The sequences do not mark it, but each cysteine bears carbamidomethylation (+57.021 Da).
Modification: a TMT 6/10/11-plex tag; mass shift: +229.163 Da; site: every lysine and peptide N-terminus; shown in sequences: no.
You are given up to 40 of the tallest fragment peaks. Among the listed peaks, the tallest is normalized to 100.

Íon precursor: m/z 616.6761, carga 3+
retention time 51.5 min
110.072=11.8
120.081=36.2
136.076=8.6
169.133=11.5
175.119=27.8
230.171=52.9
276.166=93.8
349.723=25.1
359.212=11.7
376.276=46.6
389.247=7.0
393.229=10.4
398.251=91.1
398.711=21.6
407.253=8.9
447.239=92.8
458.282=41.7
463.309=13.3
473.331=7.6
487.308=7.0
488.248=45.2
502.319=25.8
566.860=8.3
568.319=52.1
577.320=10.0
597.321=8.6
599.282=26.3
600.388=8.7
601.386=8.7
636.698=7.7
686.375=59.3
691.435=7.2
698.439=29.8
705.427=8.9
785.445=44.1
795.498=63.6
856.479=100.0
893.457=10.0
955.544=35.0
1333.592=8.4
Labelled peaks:
230.171	intact tag
349.723	y(5)-H3PO4²⁺
359.212	b(1)
376.276	y(1)
398.251	y(6)-H3PO4²⁺
398.711	y(5)²⁺
447.239	y(6)²⁺
458.282	b(2)
502.319	y(3)-H3PO4
601.386	y(4)-H3PO4
686.375	b(4)
698.439	y(5)-H3PO4
785.445	b(5)
795.498	y(6)-H3PO4
856.479	b(6)
893.457	y(6)
955.544	b(7)
First choice: EVPMVAVPPVGS(ph)K, probability 0.99
Elemental formula: C75[13C]8H141N16[15N]2O24PS
Calculated monoisotopic mass: 1847.0034 Da
Error: +1.7 ppm
Share of listed intensity explained: 64%
Cleavages seen: 8 of 12
Source protein: Ribosome-binding protein 1 (Rrbp1, Q99PL5)
Location: 176-188
Species: Mus musculus
Precursor neutral mass: 1847.006 Da

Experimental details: The biological source of the sample is Mus musculus. The sample: material: liver; extract: phosphopeptides (IMAC enrichment). Enzyme: trypsin. Setup: Q Exactive Plus, HCD.